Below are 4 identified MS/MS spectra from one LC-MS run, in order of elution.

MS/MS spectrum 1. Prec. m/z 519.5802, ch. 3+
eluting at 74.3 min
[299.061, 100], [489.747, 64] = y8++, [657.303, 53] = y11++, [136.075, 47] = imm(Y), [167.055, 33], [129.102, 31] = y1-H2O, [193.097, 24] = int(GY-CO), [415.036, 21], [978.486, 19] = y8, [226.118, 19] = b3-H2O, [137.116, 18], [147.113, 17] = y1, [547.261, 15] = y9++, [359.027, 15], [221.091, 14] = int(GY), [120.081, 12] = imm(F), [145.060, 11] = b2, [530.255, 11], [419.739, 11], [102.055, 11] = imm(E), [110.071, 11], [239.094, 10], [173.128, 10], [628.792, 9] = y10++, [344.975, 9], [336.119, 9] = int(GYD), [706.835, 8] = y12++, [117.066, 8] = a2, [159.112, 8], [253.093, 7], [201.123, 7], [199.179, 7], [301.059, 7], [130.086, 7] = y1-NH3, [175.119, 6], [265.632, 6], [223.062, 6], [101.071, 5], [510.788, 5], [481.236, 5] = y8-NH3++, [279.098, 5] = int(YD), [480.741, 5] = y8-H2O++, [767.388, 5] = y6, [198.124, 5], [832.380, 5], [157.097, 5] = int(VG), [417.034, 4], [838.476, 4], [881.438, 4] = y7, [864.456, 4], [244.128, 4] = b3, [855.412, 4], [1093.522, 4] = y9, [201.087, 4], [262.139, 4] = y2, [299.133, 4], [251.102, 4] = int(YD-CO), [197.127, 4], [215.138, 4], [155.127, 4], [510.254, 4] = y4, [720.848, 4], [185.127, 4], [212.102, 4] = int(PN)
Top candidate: GSVGYDPNEKTFDK
Confidence in the match: secure, 99%
Protein: Propionyl-CoA carboxylase alpha chain, mitochondrial (PCCA, P05165)
Measured neutral mass: 1555.719 Da
Order taken from the database: G1-S2, E9-K10, T11-F12

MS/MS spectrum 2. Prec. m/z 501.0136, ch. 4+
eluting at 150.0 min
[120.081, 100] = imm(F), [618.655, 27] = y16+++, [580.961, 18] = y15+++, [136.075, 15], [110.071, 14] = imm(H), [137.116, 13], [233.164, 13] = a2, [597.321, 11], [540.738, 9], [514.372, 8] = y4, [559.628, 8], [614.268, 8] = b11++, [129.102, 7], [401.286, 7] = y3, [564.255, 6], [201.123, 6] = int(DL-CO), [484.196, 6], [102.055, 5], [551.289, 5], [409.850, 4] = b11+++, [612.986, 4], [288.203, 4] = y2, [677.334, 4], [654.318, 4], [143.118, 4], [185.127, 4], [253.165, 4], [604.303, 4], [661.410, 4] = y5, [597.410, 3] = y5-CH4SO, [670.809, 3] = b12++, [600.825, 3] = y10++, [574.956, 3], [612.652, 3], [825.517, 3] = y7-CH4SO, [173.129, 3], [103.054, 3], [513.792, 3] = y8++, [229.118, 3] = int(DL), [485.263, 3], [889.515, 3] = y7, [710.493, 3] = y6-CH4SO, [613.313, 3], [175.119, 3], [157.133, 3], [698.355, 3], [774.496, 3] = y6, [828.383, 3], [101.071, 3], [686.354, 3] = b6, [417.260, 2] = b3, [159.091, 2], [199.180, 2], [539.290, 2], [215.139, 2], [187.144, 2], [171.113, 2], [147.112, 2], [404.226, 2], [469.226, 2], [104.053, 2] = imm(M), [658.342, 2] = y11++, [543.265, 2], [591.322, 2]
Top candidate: FLRPGDDSSHDLM[Oxidation]LLRL
Confidence in the match: secure, 99%
Protein: Prostate-specific antigen (KLK3, P07288)
Measured neutral mass: 2000.025 Da
Order taken from the database: P4-D6, R16-L17

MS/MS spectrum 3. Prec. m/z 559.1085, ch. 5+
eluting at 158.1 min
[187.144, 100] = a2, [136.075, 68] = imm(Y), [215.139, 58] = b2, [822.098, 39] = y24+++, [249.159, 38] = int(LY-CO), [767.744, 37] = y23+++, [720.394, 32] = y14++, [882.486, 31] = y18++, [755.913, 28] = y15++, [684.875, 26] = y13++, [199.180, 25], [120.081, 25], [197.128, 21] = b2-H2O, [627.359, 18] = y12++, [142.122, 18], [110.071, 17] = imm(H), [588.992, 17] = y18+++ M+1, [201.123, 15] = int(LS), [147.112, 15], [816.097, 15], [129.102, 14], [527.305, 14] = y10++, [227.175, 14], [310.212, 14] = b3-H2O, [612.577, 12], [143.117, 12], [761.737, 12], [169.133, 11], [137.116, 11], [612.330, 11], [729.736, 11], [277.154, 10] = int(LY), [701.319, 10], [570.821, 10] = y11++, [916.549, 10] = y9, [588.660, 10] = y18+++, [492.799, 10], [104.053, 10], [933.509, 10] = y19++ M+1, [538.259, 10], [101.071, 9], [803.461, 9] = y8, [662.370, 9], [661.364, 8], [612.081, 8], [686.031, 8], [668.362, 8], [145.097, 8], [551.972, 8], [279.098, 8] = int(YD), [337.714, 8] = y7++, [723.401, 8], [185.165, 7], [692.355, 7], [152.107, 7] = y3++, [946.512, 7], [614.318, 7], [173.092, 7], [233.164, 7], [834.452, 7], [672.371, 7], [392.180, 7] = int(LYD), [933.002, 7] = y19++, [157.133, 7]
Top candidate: LTLYDIAHTPGVAADLSHIETKAAVKG
Confidence in the match: secure, 99%
Protein: Malate dehydrogenase, mitochondrial (MDH2, P40926)
Measured neutral mass: 2790.506 Da
Order taken from the database: L1-T2, D5-H8, P10-V12, T21-A24, V25-G27

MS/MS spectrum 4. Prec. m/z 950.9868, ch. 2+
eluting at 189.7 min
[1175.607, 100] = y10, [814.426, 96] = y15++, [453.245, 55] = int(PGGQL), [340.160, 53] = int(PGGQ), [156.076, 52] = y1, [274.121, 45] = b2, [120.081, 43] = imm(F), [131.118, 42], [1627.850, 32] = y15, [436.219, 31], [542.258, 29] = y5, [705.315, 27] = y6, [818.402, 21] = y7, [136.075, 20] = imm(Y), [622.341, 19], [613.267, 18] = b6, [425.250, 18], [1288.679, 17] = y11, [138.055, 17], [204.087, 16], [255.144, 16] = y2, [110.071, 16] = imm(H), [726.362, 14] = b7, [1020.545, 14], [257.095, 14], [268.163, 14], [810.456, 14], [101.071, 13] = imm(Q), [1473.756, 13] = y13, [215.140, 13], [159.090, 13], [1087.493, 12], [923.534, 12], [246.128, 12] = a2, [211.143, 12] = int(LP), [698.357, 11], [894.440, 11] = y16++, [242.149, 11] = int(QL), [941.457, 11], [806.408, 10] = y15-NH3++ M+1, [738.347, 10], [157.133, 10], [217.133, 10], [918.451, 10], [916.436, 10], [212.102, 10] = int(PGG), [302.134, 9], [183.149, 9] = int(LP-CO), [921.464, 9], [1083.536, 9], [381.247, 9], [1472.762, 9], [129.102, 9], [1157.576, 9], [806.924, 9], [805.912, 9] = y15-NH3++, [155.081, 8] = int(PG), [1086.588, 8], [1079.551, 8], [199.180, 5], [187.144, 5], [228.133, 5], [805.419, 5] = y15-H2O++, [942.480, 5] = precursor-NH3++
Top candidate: LC[Carbamidomethyl]PGGQLPFLLYGTEVH
Confidence in the match: secure, 99%
Protein: Chloride intracellular channel protein 1 (CLIC1, O00299)
Measured neutral mass: 1899.959 Da
Order taken from the database: P3-G4, G5-Q6, P8-L10, G13-E15

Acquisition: Material from Homo sapiens was analysed. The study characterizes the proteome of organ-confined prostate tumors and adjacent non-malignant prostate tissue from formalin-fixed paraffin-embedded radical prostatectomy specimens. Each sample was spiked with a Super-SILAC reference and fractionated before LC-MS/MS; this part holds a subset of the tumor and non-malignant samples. Recorded for this sample: material: prostate tissue (FFPE radical prostatectomy); extract: whole cell protein extract, SAX fractionated; method: Super-SILAC spike-in reference, Q Exactive. Fragmentation method: HCD.